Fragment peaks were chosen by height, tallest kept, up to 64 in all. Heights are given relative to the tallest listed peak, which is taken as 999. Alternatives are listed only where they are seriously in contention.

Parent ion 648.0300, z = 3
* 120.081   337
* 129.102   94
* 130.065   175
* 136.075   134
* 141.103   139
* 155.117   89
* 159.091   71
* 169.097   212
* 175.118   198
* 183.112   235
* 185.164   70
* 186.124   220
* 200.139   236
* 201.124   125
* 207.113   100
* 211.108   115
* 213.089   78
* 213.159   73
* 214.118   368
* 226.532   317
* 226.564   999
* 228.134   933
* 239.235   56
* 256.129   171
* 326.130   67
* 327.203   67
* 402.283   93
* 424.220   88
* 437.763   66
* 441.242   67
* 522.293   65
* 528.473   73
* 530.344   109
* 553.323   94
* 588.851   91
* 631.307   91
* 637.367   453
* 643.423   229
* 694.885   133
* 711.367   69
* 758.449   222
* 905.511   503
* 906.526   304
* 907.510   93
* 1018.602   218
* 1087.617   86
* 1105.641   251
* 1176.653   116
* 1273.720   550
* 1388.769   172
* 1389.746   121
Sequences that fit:
  INVNLDPASIFDIQVKR, 0.99
Modifications: none; Molecular formula: C87H144N24O26; Precursor mass error: -0.1 ppm; Matched intensity: 70%; Precursor neutral mass: 1941.068 Da
Ion assignments: 175.12 is y(1) | 402.28 is y(3) | 530.34 is y(4) | 643.42 is y(5) | 758.45 is y(6) | 905.51 is y(7) | 1018.60 is y(8) | 1105.64 is y(9) | 553.32 is y(9)++ | 1176.65 is y(10) | 588.85 is y(10)++ | 1273.72 is y(11) | 637.37 is y(11)++ | 1388.77 is y(12) | 694.89 is y(12)++ | 228.13 is b(2) | 327.20 is b(3) | 441.24 is b(4) | 1087.62 is y(9)-H2O | 211.11 is b(2)-NH3 | 424.22 is b(4)-NH3 | 200.14 is a(2) | 141.10 is internal PA-CO | 169.10 is internal PA | 183.11 is internal SI-H2O | 186.12 is internal NV-CO | 201.12 is internal SI | 213.09 is internal DP | 214.12 is internal NV | 256.13 is internal PAS | 631.31 is internal PASIFD | 120.08 is imm. F

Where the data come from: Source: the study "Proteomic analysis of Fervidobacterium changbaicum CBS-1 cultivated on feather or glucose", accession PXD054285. The sample was obtained from Fervidobacterium changbaicum. The sample: strain: CBS-1; genome: CP026721. Digested with trypsin. Source instrument: Orbitrap Exploris 480.